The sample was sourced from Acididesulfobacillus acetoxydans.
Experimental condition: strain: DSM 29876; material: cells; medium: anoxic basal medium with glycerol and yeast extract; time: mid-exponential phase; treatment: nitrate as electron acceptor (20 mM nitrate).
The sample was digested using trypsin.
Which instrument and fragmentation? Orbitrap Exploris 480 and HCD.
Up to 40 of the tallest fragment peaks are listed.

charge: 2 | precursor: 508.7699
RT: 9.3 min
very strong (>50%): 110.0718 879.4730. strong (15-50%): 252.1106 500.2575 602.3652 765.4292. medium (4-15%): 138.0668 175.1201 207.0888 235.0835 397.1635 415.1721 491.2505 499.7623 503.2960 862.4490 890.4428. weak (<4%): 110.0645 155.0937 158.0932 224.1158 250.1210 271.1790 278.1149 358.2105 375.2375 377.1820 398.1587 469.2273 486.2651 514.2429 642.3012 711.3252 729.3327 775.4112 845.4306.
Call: HNYVQSIR - near certain
Modified residues: none; Formula: C44H69N15O13; Theoretical neutral mass: 1015.5199 Da; Precursor error: +5.2 ppm; Intensity explained: 89%; Cleavages seen: 7 of 7; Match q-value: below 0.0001; From protein: Peptidase C26 (DEACI_1351, A0A8S0W2I0); Protein positions: 23-30; Species: Acididesulfobacillus acetoxydans; Neutral mass: 1015.525 Da; Order taken from the database: none
Peak labels: 175.1201 [y(1)], 375.2375 [y(3)], 503.2960 [y(4)], 602.3652 [y(5)], 765.4292 [y(6)], 879.4730 [y(7)], 252.1106 [b(2)], 415.1721 [b(3)], 514.2429 [b(4)], 642.3012 [b(5)], 729.3327 [b(6)], 158.0932 [y(1)-17], 271.1790 [y(2)-17], 358.2105 [y(3)-17], 486.2651 [y(4)-17], 862.4490 [y(7)-17], 235.0835 [b(2)-17], 397.1635 [b(3)-18], 711.3252 [b(6)-18], 224.1158 [a(2)], 499.7623 [prec-18^2], 500.2575 [prec-17^2], 250.1210 [int NY-28], 278.1149 [int NY], 377.1820 [int NYV], 110.0718 [immonium H]